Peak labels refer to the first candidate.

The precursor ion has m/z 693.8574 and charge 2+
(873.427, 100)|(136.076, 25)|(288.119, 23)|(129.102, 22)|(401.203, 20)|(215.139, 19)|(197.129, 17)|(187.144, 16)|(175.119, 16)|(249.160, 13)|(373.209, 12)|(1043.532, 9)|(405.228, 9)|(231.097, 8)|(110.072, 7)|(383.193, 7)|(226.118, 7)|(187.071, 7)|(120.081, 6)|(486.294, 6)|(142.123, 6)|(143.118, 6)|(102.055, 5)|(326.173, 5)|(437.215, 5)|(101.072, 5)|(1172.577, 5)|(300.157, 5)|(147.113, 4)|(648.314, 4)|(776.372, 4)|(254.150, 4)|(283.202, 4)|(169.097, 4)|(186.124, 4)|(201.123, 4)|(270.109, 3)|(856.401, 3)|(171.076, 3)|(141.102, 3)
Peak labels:
m/z 175.119: y1
m/z 405.228: y3
m/z 648.314: y5
m/z 776.372: y6
m/z 873.427: y7
m/z 437.215: y7^2
m/z 1043.532: y9
m/z 1172.577: y10
m/z 215.139: b2
m/z 401.203: b4
m/z 856.401: y7-NH3
m/z 197.129: b2-H2O
m/z 326.173: b3-H2O
m/z 383.193: b4-H2O
m/z 187.144: a2
m/z 373.209: a4
m/z 187.071: internal EG
m/z 226.118: internal PQ
m/z 231.097: internal TE
m/z 270.109: internal TEG-H2O
m/z 288.119: internal TEG
m/z 300.157: internal EGI
m/z 101.072: imm(Q)
m/z 102.055: imm(E)
Top hit: ITEGIPQQDMVR
How sure: confident, 99%
Could also be: n/a
Chemical formula: C58H99N17O20S; Intensity explained: 72%; Protein match: Succinate--CoA ligase [ADP/GDP-forming] subunit alpha, mitochondrial (SUCLG1, P53597); Species: Homo sapiens; Precursor neutral mass: 1385.700 Da

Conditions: The specimen is from Homo sapiens. Experimental condition: material: colon mucosa biopsy (sigmoid); clinical group: ulcerative colitis (non-inflamed tissue); method: nanoLC C18, Q Exactive Plus, positive DDA, label-free. Precursor fragmentation: HCD.